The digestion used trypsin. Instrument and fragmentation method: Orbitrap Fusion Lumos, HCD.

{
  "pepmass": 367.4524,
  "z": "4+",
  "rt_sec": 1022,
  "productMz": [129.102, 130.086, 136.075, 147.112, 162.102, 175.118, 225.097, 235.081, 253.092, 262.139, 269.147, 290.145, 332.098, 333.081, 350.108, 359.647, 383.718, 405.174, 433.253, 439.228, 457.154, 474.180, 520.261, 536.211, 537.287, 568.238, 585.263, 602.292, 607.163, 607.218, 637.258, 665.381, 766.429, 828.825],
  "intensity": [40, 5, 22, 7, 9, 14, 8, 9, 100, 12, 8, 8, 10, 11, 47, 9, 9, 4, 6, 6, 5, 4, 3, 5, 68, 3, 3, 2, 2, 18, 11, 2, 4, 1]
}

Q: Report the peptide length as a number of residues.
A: Its length is 12 residues.

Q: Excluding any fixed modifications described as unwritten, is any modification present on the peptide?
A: None to report.

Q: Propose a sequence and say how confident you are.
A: NPLNYVTKPQHR
Est. probability: 0.99

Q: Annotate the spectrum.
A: 175.118 is y1, 537.287 is y4, 269.147 is y4++, 665.381 is y5, 766.429 is y6, 383.718 is y6++, 433.253 is y7++, 439.228 is b4, 602.292 is b5, 520.261 is y4-NH3, 585.263 is b5-NH3, 136.075 is imm. Y

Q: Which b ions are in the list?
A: b4 and b5.

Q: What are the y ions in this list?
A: y1, y4, y5, y6 and y7.

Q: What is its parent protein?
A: Secreted protein (MSMEG_6202, A0R5I4), residues 136 to 147; the same sequence is also encoded elsewhere (other genes: 1).

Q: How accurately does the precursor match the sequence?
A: The error is +1.0 ppm relative to the theoretical m/z of 367.4520.